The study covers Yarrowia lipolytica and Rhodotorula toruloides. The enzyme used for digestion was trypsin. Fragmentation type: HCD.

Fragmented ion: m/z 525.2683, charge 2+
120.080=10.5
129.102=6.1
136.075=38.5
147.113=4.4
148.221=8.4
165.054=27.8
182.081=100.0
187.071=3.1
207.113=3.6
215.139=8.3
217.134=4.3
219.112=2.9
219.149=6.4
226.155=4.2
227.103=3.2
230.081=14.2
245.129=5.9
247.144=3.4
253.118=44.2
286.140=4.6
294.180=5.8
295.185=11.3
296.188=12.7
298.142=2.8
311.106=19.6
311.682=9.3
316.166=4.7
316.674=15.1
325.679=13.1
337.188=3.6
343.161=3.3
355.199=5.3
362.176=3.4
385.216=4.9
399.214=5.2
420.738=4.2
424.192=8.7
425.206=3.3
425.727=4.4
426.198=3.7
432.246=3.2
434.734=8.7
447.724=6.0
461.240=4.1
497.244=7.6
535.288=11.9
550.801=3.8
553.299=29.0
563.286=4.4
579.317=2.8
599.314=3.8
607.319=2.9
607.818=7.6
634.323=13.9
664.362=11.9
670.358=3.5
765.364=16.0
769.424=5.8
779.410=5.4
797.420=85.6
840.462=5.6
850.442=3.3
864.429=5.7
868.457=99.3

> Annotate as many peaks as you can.
182.081: y1
253.118: y2
497.244: y4
226.155: b2
355.199: b3
553.299: b5
325.679: b6++
797.420: b7
399.214: b7++
868.457: b8
434.734: b8++
337.188: b3-H2O
535.288: b5-H2O
316.674: b6-H2O++
779.410: b7-H2O
850.442: b8-H2O
425.727: b8-H2O++
769.424: a7
840.462: a8
217.134: internal-PF-CO
219.112: internal-FA
227.103: internal-PE
245.129: internal-PF
316.166: internal-PFA
425.206: internal-PEPT
120.080: immonium F
136.075: immonium Y

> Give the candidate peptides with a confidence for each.
KPEPTPFAY
Estimated confidence: secure, 99%

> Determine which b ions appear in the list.
b2, b3, b5, b6, b7 and b8.

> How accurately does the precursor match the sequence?
Against the calculated m/z of 525.2687, the error is -0.9 ppm.